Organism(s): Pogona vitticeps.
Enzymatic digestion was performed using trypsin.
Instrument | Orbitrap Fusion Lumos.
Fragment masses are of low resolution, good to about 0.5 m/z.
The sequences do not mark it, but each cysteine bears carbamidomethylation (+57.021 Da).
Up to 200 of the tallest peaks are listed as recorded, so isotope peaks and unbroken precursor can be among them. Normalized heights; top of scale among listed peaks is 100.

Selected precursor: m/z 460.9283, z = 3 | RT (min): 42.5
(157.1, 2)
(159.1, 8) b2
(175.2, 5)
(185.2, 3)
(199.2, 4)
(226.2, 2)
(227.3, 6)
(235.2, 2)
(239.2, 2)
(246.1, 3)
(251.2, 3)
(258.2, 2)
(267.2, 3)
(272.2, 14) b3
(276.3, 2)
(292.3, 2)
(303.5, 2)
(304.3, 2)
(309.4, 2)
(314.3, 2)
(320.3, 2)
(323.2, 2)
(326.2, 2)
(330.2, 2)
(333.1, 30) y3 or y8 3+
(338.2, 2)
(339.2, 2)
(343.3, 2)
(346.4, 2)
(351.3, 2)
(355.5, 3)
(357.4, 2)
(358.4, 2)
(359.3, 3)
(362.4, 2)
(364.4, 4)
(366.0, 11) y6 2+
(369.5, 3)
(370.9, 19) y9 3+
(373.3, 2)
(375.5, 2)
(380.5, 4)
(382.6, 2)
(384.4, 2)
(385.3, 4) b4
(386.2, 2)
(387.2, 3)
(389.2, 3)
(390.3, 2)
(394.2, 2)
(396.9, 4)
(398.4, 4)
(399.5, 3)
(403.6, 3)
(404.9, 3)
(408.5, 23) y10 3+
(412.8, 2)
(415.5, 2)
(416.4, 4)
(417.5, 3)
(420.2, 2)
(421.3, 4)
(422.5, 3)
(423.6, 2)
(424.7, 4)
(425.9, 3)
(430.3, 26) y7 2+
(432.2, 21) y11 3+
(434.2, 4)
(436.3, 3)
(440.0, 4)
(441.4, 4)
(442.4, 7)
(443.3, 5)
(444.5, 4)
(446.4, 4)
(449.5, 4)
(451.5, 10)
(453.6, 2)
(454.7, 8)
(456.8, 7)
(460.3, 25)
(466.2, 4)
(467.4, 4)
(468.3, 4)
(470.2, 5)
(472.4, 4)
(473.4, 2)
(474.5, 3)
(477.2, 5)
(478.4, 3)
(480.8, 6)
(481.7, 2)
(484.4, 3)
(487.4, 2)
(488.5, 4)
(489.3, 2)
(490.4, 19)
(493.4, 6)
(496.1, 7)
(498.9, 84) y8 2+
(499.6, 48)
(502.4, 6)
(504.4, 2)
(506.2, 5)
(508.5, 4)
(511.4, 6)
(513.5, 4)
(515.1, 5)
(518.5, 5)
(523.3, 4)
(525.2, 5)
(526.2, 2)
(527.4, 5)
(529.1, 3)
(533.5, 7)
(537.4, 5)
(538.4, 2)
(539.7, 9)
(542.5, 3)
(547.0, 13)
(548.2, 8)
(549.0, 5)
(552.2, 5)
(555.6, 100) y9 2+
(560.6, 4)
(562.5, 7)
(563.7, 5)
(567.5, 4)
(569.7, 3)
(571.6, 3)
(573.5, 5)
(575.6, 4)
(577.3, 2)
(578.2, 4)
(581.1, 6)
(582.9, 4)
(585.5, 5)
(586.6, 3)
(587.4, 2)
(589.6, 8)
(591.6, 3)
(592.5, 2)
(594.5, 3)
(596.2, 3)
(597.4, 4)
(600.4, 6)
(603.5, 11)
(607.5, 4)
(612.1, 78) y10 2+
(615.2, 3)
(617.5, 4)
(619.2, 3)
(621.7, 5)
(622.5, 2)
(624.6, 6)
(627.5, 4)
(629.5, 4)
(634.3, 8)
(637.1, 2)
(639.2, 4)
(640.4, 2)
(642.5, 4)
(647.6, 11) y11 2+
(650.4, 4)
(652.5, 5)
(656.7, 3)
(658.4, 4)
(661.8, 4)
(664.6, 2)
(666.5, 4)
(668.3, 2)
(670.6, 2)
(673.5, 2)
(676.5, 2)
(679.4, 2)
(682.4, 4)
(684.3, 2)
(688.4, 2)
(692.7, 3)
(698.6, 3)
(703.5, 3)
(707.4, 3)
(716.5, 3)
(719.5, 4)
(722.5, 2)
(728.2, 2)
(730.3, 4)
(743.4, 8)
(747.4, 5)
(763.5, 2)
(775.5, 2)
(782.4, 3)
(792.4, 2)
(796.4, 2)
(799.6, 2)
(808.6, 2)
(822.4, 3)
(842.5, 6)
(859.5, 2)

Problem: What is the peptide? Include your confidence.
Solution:
* SALLHEIQRGTR	0.99

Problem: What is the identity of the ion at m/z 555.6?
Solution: m/z 555.6: y9 2+, the last 9 residues (LHEIQRGTR), charge 2+.